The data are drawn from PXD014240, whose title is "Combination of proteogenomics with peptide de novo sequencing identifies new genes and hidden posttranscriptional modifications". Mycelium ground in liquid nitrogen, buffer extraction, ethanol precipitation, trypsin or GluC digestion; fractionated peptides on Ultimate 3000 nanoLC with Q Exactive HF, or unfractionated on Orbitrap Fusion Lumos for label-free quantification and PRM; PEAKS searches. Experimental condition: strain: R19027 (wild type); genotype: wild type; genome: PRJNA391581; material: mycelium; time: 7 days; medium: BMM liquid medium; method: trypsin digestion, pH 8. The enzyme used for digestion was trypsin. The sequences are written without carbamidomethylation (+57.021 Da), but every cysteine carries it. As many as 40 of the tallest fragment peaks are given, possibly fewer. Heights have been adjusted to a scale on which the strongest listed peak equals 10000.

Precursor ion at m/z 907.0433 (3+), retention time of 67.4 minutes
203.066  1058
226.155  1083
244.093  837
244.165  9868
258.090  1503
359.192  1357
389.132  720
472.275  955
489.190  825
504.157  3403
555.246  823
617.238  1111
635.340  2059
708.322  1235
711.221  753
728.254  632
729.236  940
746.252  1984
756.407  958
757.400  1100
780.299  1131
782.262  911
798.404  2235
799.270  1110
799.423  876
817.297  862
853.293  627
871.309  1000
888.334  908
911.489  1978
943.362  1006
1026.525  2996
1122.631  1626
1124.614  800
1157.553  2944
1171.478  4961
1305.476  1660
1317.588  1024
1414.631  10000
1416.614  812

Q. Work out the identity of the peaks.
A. 1414.631 y_11 | 244.165 y_2 | 504.157 int PCMD | 1026.525 y_8 | 1157.553 y_9 | 798.404 y_6 | 635.340 y_5 | 746.252 b_8 | 911.489 y_7 | 1305.476 b_14 | 258.090 int PC | 359.192 y_3 | 617.238 int PCMDI | 226.155 y_2-H2O | 203.066 b_2 | 1317.588 y_10 | 871.309 b_10-NH3 | 472.275 y_4 | 729.236 b_8-NH3 | 888.334 b_10 | 817.297 b_9 | 244.093 int NE | 555.246 int DIYY | 389.132 b_4 | 728.254 b_8-H2O

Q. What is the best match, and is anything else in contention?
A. SDEGGDNAAASSNEPCMDIYYLDPK (prob. 99%)

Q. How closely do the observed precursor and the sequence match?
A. That is an error of +0.7 ppm, since the calculated m/z is 907.0427.

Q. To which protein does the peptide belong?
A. Ecp2 effector protein-like domain-containing protein (SMACR_07246, A0A8S8ZT03), residues 125 to 149.

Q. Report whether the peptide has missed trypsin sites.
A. Zero missed sites.